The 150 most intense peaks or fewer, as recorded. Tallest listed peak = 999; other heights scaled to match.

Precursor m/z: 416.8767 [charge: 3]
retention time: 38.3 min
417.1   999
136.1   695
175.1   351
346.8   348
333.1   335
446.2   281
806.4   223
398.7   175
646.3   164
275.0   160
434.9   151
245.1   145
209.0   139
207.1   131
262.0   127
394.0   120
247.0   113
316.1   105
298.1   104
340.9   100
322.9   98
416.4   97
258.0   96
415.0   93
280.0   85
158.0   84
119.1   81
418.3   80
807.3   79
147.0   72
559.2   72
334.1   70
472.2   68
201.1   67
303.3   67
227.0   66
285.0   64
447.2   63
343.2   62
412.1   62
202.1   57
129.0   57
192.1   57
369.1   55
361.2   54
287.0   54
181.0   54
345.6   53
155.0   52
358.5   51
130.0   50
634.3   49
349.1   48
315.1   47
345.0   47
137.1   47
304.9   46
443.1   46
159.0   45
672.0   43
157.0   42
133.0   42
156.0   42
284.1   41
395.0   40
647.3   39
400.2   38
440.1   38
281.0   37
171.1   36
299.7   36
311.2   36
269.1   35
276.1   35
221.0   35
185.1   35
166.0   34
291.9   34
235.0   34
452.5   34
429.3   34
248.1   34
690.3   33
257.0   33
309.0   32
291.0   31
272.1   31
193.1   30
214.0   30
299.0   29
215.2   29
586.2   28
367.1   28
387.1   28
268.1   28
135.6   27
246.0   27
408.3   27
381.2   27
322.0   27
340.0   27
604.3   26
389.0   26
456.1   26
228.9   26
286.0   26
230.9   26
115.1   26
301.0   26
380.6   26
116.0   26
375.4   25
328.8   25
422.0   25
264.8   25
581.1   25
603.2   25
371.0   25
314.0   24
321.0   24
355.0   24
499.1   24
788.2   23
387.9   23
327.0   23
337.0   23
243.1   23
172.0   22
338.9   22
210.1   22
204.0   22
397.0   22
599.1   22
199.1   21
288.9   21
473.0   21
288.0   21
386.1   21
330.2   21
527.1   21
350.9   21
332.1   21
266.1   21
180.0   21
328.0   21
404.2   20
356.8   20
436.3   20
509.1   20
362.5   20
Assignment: YAAHC(cam)SIIASR (prob. 99%)
Mods: carbamidomethylation on C5; Calculated monoisotopic mass: 1247.6081 Da; Intensity explained: 30%; Bonds covered: 8 of 10; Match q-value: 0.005; Stretches of unproven order: Y1-A3
What each peak is:
- 136.1: Imm-Y
- 175.1: y1
- 207.1: a2
- 245.1: y2-NH3
- 262.0: y2
- 280.0: y5²⁺
- 316.1: y3-NH3
- 333.1: y3
- 443.1: b4
- 446.2: y4
- 447.2: y4 M+1
- 472.2: y8²⁺
- 559.2: y5
- 603.2: b5
- 646.3: y6
- 647.3: y6 M+1
- 806.4: y7
- 807.3: y7 M+1

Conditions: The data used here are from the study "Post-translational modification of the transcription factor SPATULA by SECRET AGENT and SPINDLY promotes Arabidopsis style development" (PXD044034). Origin (species): Arabidopsis thaliana. Sample conditions: material: inflorescence. For digestion, trypsin was used. Instrument: Orbitrap Fusion; fragmentation: HCD. Low-resolution MS/MS; allow 0.5 m/z on fragment masses.